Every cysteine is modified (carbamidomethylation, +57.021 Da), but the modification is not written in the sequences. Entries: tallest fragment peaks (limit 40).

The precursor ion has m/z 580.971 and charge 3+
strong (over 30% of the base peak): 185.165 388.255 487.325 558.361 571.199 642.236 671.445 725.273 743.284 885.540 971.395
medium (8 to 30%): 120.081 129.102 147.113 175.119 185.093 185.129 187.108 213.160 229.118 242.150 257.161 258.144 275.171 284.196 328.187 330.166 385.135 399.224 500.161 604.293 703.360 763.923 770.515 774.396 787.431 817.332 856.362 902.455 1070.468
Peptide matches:
1. DPDGDAATLDVLAVLQK, probability 0.95
Modified residues: none
Chemical formula: C75H125N19O28
Calculated mass: 1739.8941 Da
Explained intensity: 85%
Backbone bonds with an ion: 13 of 16
Observed mass: 1739.891 Da
Order not shown by the fragments: D1-G4
What each peak is:
147.113	y1 +K
275.171	y2 +Q
388.255	y3 +L
487.325	y4 +V
558.361	y5 +A
671.445	y6 +L
770.515	y7 +V
885.540	y8 +D
385.135	b4
500.161	b5 +D
571.199	b6 +A
642.236	b7 +A
743.284	b8 +T
856.362	b9 +L
971.395	b10 +D
1070.468	b11 +V
129.102	y1-H2O
257.161	y2-H2O
258.144	y2-NH3
725.273	b8-H2O
185.093	a2
185.129	int. LA
185.165	int. VL-CO
213.160	int. VL
229.118	int. LD
242.150	int. LQ
284.196	int. VLA
328.187	int. LDV
330.166	int. TLD
399.224	int. DVLA
Probable co-eluting peptide: ETPLLVIAGAAVADEAAK/3 at m/z 580.33, with y6 604.293, y7 703.360, y8 774.396, y10 902.455

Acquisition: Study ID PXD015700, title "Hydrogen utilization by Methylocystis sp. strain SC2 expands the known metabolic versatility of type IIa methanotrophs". The sample was taken from Methylocystis hydrogenophila. Protease used: trypsin. Instrument = Q Exactive.